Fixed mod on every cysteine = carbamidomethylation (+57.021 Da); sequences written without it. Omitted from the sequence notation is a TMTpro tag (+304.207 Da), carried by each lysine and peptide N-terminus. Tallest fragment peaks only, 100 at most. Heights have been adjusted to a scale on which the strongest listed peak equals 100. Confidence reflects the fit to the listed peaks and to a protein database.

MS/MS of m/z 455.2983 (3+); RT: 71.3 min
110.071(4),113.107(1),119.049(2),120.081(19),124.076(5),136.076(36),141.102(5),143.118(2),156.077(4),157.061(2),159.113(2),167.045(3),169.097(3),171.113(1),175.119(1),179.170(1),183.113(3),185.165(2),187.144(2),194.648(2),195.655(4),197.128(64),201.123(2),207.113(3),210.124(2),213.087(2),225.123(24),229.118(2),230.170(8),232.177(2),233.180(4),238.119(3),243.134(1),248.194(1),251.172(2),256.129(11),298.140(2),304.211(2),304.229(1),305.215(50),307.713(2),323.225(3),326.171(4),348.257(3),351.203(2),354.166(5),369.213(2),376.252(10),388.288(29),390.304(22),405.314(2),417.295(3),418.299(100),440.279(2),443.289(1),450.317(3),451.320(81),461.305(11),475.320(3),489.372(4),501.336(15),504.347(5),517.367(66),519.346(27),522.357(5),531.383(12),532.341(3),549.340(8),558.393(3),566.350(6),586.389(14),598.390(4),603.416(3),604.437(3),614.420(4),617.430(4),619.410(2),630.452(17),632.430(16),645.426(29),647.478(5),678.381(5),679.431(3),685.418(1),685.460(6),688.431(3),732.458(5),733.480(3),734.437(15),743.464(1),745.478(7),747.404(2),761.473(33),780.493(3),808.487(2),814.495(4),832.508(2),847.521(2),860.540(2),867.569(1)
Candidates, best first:
  LVIDPAK (99%)
Share of listed intensity explained: 41%
Bonds covered: 6 of 6
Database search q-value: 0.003
Protein match: Mitogen-activated protein kinase 10 (Mapk10, P49187)
Residues: 340-346
Species: Rattus norvegicus
Neutral mass: 1362.873 Da
Peak assignments: 305.215 (tag ion) | 326.171 (int. IDP) | 390.304 (a(1)) | 418.299 (b(1)) | 451.320 (y(1)) | 489.372 (a(2)) | 504.347 (y(2)-H2O) | 517.367 (b(2)) | 522.357 (y(2)) | 619.410 (y(3)) | 630.452 (b(3)) | 734.437 (y(4)) | 745.478 (b(4)) | 847.521 (y(5))

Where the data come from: Organism: Rattus norvegicus. Experimental condition: material: hippocampus; time: young adult (8 weeks old at start); tmt mix: ethanol gavage and water gavage rats; fraction: 12. Digestion protease: trypsin. Instrument used: Q Exactive HF.